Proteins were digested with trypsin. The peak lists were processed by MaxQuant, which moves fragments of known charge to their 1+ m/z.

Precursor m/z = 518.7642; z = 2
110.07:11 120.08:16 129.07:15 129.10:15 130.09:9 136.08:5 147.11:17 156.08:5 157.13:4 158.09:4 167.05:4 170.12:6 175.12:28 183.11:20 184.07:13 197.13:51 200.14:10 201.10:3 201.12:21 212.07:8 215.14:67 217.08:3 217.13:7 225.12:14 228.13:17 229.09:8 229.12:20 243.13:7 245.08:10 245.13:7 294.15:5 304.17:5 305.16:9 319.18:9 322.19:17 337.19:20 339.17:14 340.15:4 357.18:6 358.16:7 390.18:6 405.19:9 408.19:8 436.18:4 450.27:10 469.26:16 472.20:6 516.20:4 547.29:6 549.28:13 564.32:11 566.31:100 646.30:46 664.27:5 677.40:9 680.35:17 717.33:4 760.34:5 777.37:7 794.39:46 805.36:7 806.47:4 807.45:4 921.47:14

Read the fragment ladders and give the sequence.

The precursor at m/z 518.7642 with charge 2+ has a neutral mass of 1035.514 Da.

The y-ion series, read from the C-terminus, with a start of 19.018 (water plus a proton):
y1 175.12: +156.10 = R
y2 322.19: +147.07 = F
y3 469.26: +147.07 = F
y4 566.31: +97.05 = P
y5 680.35: +114.04 = N
y6 794.39: +114.04 = N
From the final y ion to the whole peptide (MH+): 242.13 = tentatively E + L/I, or K + N, order unknown

We read the b series from the N-terminus, starting from a proton (1.007):
b2 243.13: +242.12 = tentatively E + L/I, or K + N, order unknown
b3 357.18: +114.05 = N

These steps get as far as [242.12]NNPFFR, leaving the gaps open.

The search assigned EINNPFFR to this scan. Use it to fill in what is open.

- EI: calculated 242.127, observed 242.12
The peptide's calculated mass is 1035.514 Da.

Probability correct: 99%
Ions assigned:
566.31 → y4
215.14 → a2
794.39 → y6
175.12 → y1
322.19 → y2
228.13 → int(IN)
680.35 → y5
120.08 → imm(F)
469.26 → y3
225.12 → b2-H2O
339.17 → b3-H2O
549.28 → y4-NH3
200.14 → int(IN-CO)
305.16 → y2-NH3
229.09 → int(NN)
245.13 → int(PF)
777.37 → y6-NH3
243.13 → b2
217.13 → int(PF-CO)
357.18 → b3
158.09 → y1-NH3
340.15 → b3-NH3
201.10 → int(NN-CO)